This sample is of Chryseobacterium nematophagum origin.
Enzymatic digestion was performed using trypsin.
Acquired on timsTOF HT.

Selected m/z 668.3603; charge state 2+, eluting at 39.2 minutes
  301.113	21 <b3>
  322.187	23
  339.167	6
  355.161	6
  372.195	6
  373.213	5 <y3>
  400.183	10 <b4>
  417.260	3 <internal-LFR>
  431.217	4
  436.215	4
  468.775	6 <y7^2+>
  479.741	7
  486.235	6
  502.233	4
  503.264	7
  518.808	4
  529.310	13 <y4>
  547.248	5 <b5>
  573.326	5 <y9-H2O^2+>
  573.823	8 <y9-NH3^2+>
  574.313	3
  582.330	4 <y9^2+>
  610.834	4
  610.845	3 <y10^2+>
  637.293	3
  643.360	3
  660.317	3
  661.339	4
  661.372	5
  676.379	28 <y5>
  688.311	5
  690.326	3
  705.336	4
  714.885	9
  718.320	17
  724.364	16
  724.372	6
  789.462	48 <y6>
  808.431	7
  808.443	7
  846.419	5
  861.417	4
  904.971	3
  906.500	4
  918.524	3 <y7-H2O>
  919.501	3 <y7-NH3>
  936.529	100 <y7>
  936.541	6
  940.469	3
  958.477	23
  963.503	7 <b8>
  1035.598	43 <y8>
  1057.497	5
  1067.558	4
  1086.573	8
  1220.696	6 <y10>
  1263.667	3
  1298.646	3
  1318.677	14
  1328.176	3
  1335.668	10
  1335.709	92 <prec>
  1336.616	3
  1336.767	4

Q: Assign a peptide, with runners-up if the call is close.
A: DGQVFLFRPEK
Confidence: almost certain

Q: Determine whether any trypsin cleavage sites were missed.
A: No site was missed.

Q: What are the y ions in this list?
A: y3, y4, y5, y6, y7, y8, y9 and y10.

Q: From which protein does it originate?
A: Branched-chain-amino-acid aminotransferase (D1632_09780, A0A3M7LCS0), residues 76 to 86; it is shared, with other genes numbering 1.